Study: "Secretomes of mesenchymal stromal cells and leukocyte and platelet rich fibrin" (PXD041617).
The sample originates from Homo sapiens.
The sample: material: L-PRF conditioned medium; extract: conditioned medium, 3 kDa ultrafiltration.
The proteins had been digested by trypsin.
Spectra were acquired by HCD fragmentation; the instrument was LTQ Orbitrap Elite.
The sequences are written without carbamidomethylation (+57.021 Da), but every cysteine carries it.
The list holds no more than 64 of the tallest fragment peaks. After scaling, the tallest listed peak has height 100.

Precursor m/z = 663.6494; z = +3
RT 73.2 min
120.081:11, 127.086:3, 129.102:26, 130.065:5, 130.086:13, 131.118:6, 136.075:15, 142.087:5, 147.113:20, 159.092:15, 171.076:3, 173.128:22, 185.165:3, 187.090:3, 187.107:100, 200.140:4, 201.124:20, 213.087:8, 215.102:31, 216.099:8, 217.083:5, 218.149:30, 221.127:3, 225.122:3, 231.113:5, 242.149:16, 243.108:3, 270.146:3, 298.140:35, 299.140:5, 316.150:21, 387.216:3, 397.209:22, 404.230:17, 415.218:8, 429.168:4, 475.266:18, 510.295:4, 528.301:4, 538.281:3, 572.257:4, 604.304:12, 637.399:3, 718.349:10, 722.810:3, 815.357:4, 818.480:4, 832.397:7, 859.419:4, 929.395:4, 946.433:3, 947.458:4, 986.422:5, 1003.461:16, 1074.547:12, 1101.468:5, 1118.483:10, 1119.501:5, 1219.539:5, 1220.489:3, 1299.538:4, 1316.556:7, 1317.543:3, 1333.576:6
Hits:
1) DVTVLQNTDGNNNEAWAK: 0.99
Mods: none
Chemical formula: C83H129N25O32
Calculated monoisotopic mass: 1987.9235 Da
Intensity explained: 76%
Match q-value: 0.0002
Order taken from the database: D1-V2
Ion assignments: {"147.113": "y1+", "218.149": "y2+", "404.230": "y3+", "475.266": "y4+", "604.304": "y5+", "718.349": "y6+", "832.397": "y7+", "946.433": "y8+", "1003.461": "y9+", "1118.483": "y10+", "1219.539": "y11+", "1333.576": "y12+", "215.102": "b2+", "316.150": "b3+", "415.218": "b4+", "528.301": "b5+", "129.102": "y1-H2O+", "130.086": "y1-NH3+", "200.140": "y2-H2O+", "201.124": "y2-NH3+", "815.357": "y7-NH3+", "986.422": "y9-NH3+", "1101.468": "y10-NH3+", "1316.556": "y12-NH3+", "722.810": "y13-NH3++", "298.140": "b3-H2O+", "397.209": "b4-H2O+", "510.295": "b5-H2O+", "187.107": "a2+", "216.099": "internal-NT", "217.083": "internal-TD", "242.149": "internal-LQ", "243.108": "internal-QN", "159.092": "immonium W"}